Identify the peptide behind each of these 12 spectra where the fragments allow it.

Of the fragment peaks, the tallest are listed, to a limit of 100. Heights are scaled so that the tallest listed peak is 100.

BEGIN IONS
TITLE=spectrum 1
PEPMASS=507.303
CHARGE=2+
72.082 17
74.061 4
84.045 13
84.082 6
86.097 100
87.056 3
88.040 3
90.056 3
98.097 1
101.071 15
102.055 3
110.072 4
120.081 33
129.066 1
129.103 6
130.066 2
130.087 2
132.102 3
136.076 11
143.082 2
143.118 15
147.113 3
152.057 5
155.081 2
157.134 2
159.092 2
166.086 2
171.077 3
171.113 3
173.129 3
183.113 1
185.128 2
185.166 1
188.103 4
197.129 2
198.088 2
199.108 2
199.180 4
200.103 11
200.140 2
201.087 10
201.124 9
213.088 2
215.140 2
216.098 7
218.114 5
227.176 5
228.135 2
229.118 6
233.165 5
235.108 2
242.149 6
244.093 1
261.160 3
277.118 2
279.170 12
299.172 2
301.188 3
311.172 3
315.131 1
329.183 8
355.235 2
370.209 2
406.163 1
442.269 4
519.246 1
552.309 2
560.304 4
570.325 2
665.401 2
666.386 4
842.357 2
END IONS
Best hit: NTLLIAGLQA
Probability correct: 75%
Ions assigned: 74.061 [T immonium] | 84.045 [Q-NH3 immonium] | 86.097 [L/I immonium] | 87.056 [a1] | 90.056 [y1] | 101.071 [Q immonium] | 188.103 [a2] | 198.088 [b2-H2O] | 200.103 [y2-H2O] | 201.087 [y2-NH3] | 216.098 [b2] | 218.114 [y2] | 242.149 [internal IAG] | 299.172 [internal GLQ] | 301.188 [a3] | 311.172 [b3-H2O] | 329.183 [b3] | 355.235 [internal LIAG] | 370.209 [y4-H2O] | 442.269 [b4] | 665.401 [b7-H2O] | 666.386 [b7-NH3]

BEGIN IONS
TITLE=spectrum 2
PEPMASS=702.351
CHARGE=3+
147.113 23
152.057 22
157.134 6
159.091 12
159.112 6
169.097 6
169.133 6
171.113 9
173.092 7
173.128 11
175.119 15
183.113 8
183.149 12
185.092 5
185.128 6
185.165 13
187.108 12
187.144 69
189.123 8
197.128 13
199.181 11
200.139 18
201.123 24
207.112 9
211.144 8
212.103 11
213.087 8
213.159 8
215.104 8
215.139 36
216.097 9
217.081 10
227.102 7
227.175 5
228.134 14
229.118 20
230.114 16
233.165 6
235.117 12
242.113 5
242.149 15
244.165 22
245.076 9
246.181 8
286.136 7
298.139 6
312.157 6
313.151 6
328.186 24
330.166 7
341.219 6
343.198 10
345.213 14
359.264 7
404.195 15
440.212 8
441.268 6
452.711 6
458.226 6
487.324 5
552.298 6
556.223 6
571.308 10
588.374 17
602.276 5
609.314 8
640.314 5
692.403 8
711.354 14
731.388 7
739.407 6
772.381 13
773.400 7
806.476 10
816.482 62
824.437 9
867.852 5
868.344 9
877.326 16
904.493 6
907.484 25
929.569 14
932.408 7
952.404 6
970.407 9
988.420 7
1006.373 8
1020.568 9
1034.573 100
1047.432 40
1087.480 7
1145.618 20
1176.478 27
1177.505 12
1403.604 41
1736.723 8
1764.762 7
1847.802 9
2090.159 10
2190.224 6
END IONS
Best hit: IPH[+57.0215]FGYC[+57.0215]DEIDLTQLVK
Probability correct: 40%
Lower-ranked matches: [+57.0215]-IPHFGYC[+57.0215]DEIDLTQLVK, 25%
The fragments leave the site open.
Ions assigned (best match): 147.113 [y1] | 183.149 [a2] | 211.144 [b2] | 244.165 [y4²⁺] | 246.181 [y2] | 312.157 [internal DLT-H2O] | 330.166 [internal DLT] | 341.219 [internal QLV] | 343.198 [internal LTQ] | 359.264 [y3] | 458.226 [internal DLTQ] | 487.324 [y4] | 552.298 [b4] | 588.374 [y5] | 609.314 [b5] | 772.381 [b6] | 816.482 [y7] | 929.569 [y8] | 932.408 [b7] | 1047.432 [b8] | 1176.478 [b9]

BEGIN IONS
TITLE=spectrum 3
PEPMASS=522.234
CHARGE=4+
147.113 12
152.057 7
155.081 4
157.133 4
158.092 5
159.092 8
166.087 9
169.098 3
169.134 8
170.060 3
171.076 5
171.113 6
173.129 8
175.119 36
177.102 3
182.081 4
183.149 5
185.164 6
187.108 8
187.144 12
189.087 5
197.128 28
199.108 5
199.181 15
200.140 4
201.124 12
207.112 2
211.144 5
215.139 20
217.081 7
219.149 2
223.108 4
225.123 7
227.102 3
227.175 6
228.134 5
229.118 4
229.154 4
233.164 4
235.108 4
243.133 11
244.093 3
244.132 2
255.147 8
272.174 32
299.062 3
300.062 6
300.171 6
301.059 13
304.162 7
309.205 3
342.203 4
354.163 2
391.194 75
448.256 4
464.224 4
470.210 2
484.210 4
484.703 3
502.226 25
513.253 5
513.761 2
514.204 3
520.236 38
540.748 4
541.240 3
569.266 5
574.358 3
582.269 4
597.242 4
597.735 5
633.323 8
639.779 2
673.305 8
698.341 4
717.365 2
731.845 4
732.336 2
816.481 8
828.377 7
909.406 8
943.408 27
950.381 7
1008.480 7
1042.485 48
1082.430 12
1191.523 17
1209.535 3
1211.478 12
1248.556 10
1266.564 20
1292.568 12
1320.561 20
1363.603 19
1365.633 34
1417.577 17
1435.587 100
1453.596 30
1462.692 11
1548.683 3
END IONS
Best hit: ELETQISELQEDLESER plus a calcium ion in place of two protons (+37.947 Da), site not determined
Probability correct: 40%
Ions assigned: 158.092 [y1-NH3] | 175.119 [y1] | 215.139 [a2] | 225.123 [b2-H2O] | 243.133 [b2] | 304.162 [y2] | 391.194 [y3] | 502.226 [y4-H2O] | 520.236 [y4] | 633.323 [y5] | 950.381 [b8-H2O] | 1191.523 [b10-H2O] | 1209.535 [b10] | 1320.561 [b11-H2O] | 1435.587 [b12-H2O] | 1453.596 [b12] | 1548.683 [b13-H2O]

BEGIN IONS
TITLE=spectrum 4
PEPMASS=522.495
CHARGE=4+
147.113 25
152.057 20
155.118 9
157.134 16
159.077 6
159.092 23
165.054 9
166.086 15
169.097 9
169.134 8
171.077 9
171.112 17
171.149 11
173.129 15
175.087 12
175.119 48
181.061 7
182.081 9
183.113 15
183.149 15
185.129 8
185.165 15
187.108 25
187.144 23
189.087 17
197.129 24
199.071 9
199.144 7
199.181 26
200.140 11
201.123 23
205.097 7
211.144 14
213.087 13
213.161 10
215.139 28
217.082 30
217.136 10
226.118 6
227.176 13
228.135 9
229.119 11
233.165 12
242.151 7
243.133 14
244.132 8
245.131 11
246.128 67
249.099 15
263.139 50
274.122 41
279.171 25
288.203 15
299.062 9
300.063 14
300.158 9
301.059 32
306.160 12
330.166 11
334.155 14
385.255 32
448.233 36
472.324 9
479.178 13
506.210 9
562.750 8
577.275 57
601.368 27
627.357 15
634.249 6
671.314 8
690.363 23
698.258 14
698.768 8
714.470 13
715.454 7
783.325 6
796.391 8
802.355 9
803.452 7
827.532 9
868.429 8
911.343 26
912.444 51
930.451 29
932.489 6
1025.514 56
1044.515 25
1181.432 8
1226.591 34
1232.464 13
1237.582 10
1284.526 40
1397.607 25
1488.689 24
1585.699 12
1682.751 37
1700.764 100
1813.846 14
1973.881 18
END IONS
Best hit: LC[+57.0215]LPDFDKQELLEC[+57.0215]IR + a calcium ion in place of two protons (+37.947 Da) (site open)
Probability correct: 90%
Ions assigned: 175.119 [y1] | 246.128 [a2] | 274.122 [b2] | 288.203 [y2] | 448.233 [y3] | 577.275 [y4] | 634.249 [b10-NH3²⁺] | 671.314 [y10²⁺] | 690.363 [y5] | 802.355 [y12²⁺] | 803.452 [y6] | 1226.591 [y9] | 1284.526 [b10] | 1397.607 [b11] | 1488.689 [y11] | 1585.699 [y12-H2O] | 1682.751 [y13-H2O] | 1700.764 [y13] | 1813.846 [y14] | 1973.881 [y15]

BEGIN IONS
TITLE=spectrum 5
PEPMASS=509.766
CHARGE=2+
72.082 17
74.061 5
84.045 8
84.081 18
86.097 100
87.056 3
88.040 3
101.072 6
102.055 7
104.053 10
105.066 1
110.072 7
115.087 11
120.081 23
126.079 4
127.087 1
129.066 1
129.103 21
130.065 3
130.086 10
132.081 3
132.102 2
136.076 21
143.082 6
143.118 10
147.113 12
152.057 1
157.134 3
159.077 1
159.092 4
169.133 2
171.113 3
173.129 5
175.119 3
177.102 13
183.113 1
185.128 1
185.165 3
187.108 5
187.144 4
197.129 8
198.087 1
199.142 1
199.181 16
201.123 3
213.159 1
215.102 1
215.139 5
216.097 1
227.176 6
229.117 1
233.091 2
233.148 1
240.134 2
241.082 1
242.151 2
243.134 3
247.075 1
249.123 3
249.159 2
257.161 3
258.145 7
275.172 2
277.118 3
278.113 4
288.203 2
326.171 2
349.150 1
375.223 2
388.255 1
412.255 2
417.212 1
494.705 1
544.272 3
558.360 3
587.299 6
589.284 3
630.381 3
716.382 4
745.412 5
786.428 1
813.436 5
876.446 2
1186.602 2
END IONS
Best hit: AAMDLELQK
Probability correct: 85%
Ions assigned: 84.045 [E-H2O immonium] | 84.081 [K-NH3 immonium] | 86.097 [L/I immonium] | 88.040 [D immonium] | 101.072 [Q immonium] | 102.055 [E immonium] | 104.053 [M immonium] | 115.087 [a2] | 129.103 [y1-H2O] | 130.086 [y1-NH3] | 143.082 [b2] | 147.113 [y1] | 257.161 [y2-H2O] | 258.145 [y2-NH3] | 275.172 [y2] | 388.255 [y3] | 630.381 [y5] | 745.412 [y6] | 876.446 [y7]

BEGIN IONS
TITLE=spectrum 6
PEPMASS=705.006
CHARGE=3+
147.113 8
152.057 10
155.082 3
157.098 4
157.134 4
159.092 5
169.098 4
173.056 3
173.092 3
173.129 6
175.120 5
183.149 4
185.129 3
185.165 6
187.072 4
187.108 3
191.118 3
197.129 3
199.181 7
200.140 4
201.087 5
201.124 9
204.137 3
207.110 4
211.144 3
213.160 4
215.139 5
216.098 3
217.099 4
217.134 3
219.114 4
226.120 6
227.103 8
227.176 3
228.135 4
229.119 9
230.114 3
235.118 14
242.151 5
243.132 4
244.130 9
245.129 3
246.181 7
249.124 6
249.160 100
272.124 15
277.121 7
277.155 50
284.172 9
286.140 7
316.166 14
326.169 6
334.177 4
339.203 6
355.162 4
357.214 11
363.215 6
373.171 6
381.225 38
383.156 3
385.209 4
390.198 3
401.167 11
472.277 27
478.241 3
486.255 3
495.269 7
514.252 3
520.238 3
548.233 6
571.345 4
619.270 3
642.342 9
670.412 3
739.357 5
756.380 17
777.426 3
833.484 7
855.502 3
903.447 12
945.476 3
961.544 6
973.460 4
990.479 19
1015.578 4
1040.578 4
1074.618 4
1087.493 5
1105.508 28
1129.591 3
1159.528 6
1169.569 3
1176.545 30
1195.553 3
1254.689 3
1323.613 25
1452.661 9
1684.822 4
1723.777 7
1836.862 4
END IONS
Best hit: YLLN[+0.9840]GVEFADSFNFNPHK
Probability correct: 95%
Ions assigned: 147.113 [y1] | 157.098 [internal GV] | 173.056 [internal N[+0.9840]G] | 187.072 [internal AD] | 191.118 [y3²⁺] | 199.181 [internal LL-CO] | 201.124 [internal LN[+0.9840]-CO] | 219.114 [internal FA] | 227.176 [internal LL] | 229.119 [internal LN[+0.9840]] | 235.118 [internal PH] | 249.124 [internal EF-CO] | 249.160 [a2] | 272.124 [internal N[+0.9840]GV] | 277.121 [internal EF] | 277.155 [b2] | 284.172 [y2] | 286.140 [internal LN[+0.9840]G] | 363.215 [y3-H2O] | 381.225 [y3] | 385.209 [internal LN[+0.9840]GV] | 401.167 [internal N[+0.9840]GVE] | 478.241 [y4-NH3] | 495.269 [y4] | 642.342 [y5] | 739.357 [y6-NH3] | 756.380 [y6] | 903.447 [y7] | 973.460 [y8-NH3] | 990.479 [y8] | 1087.493 [y9-H2O] | 1105.508 [y9] | 1159.528 [y10-NH3] | 1176.545 [y10] | 1323.613 [y11] | 1452.661 [y12] | 1723.777 [y15] | 1836.862 [y16]

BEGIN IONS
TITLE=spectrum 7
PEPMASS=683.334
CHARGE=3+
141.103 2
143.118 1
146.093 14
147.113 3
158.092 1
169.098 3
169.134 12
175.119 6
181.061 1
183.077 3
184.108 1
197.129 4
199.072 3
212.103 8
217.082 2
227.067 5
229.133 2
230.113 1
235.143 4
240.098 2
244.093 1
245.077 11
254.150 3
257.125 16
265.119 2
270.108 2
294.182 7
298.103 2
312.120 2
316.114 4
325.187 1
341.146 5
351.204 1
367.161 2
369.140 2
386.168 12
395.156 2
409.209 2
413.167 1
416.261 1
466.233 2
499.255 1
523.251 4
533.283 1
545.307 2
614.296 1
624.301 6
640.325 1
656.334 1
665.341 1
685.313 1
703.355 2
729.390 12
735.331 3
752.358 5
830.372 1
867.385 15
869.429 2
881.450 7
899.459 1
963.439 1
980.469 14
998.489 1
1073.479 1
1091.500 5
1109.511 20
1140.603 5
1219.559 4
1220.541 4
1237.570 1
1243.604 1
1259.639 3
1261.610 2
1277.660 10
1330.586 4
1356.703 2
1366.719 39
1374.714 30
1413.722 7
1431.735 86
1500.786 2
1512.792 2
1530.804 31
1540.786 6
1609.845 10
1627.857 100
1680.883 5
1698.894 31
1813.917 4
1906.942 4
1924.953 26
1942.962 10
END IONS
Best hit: no confident match

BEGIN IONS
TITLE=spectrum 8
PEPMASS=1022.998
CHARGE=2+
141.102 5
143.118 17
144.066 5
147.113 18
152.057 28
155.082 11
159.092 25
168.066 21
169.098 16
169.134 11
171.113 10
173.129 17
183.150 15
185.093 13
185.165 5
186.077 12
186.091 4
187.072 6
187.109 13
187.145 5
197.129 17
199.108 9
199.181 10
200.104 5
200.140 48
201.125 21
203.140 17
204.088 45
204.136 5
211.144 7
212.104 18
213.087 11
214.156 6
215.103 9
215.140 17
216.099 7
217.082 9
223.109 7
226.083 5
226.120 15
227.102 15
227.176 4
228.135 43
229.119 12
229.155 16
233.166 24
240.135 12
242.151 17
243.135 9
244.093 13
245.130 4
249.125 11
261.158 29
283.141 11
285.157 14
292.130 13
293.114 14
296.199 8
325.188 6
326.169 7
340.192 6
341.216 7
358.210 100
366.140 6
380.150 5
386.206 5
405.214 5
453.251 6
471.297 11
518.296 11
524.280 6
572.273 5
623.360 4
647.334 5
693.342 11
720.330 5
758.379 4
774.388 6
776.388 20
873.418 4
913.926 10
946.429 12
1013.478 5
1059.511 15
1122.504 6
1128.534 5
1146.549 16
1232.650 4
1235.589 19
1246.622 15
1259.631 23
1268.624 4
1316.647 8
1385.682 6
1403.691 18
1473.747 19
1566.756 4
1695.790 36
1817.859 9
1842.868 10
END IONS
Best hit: VDAYDRPELSLGSYEFLA
Probability correct: 99%
Ions assigned: 187.109 [a2] | 203.140 [y2] | 215.103 [b2] | 693.342 [b13-H2O²⁺] | 720.330 [b6] | 946.429 [b8] | 1059.511 [b9] | 1128.534 [b10-H2O] | 1146.549 [b10] | 1259.631 [b11] | 1316.647 [b12] | 1385.682 [b13-H2O] | 1403.691 [b13] | 1566.756 [b14] | 1695.790 [b15] | 1842.868 [b16]

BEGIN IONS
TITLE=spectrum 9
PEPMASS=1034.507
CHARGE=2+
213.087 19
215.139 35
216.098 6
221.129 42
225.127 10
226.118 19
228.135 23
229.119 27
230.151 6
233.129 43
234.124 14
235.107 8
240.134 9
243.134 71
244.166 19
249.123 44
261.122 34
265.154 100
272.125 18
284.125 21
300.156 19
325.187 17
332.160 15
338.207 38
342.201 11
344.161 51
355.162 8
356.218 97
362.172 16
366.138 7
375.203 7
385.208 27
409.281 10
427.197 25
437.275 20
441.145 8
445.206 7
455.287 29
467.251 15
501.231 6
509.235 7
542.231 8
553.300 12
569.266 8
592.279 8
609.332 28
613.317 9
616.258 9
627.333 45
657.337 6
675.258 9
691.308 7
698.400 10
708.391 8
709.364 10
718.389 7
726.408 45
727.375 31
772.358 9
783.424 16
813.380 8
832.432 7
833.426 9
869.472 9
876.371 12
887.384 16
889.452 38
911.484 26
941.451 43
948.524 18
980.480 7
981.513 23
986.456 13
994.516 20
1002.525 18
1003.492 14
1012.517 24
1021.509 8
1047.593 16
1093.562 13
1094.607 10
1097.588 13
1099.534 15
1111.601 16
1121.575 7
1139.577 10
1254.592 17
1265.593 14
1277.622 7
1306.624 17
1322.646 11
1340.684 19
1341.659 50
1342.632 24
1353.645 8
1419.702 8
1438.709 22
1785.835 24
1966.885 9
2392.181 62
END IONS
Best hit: none found

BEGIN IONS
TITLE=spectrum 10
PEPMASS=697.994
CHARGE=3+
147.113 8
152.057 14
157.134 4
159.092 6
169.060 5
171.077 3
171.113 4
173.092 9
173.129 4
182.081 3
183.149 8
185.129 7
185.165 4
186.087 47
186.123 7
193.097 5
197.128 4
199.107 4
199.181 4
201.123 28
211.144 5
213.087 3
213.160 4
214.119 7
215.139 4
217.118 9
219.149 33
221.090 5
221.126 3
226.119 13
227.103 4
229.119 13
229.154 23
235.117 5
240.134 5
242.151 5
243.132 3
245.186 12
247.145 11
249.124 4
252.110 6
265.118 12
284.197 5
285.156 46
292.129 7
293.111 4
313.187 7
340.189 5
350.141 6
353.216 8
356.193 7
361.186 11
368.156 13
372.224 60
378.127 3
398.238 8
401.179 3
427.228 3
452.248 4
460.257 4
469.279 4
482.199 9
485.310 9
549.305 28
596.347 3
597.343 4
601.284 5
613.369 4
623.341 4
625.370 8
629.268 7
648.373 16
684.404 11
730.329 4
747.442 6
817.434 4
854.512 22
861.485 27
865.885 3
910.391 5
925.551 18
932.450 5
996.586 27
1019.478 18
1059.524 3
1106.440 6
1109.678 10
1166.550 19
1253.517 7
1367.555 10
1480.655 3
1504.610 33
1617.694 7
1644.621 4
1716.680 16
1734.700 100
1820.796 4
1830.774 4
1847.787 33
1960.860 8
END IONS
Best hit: TEHNFC[+57.0215]SEETVREDILL
Probability correct: 40%
Ions assigned: 213.087 [b2-H2O] | 245.186 [y2] | 368.156 [b3] | 482.199 [b4] | 629.268 [b5] | 1716.680 [b14-H2O] | 1734.700 [b14] | 1830.774 [b15-NH3] | 1847.787 [b15] | 1960.860 [b16]

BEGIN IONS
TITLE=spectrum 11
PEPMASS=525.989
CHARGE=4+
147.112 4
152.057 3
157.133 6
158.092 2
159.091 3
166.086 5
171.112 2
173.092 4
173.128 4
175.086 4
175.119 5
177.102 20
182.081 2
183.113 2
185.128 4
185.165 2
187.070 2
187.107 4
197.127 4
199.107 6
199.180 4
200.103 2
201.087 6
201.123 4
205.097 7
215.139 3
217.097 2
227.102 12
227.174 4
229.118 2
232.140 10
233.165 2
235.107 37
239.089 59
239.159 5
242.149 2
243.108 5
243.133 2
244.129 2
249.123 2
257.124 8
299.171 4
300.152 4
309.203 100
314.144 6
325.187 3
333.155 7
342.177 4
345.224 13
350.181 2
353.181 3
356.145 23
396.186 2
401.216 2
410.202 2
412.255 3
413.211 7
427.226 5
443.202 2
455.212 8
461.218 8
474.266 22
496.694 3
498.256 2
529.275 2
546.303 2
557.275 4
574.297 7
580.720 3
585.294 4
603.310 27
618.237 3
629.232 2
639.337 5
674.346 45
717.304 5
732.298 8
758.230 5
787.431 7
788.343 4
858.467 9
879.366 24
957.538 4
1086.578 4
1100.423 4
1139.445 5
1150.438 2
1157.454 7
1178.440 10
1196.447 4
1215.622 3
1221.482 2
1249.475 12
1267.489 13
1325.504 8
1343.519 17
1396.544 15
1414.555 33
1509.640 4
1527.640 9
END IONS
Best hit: unknown

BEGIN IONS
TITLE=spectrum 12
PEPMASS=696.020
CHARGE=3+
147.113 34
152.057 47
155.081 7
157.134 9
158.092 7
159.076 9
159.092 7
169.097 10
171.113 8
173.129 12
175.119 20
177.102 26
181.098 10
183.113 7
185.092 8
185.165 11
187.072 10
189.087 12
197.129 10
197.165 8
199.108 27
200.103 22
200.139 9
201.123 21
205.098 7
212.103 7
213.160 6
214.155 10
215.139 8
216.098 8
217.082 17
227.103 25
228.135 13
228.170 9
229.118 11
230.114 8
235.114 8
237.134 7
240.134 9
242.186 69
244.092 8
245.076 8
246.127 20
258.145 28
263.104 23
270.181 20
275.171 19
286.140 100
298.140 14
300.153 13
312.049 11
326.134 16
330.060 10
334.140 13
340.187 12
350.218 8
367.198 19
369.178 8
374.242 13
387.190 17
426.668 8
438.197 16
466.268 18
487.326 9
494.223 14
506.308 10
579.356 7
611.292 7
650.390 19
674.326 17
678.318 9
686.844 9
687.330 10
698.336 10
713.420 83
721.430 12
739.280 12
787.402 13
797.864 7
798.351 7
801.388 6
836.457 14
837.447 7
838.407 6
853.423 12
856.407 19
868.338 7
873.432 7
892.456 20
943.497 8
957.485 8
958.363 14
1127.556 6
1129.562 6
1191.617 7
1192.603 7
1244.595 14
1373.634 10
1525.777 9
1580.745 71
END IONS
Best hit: [+57.0215]-VLVHPPQDGEDEPELVQK
Probability correct: 50%
Lower-ranked matches: VLVH[+57.0215]PPQDGEDEPELVQK, 15%
The fragments leave the site open.
Ions assigned (best match): 147.113 [y1] | 242.186 [a2] | 258.145 [y2-NH3] | 270.181 [b2] | 275.171 [y2] | 340.187 [internal PEL] | 350.218 [internal LVH] | 374.242 [y3] | 438.197 [internal PPQD] | 487.326 [y4] | 506.308 [b4] | 678.318 [b12-H2O²⁺] | 713.420 [y6] | 943.497 [b8] | 957.485 [y8] | 1129.562 [b10] | 1244.595 [b11] | 1373.634 [b12] | 1580.745 [y14]

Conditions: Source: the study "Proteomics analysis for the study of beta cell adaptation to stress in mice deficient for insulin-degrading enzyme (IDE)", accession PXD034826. The biological material was derived from Mus musculus. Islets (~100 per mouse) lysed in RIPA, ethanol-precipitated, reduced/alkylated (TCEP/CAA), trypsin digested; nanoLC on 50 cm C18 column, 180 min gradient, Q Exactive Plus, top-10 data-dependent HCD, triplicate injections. Digestion was done with trypsin. The peak lists were processed by MaxQuant, which moves fragments of known charge to their 1+ m/z.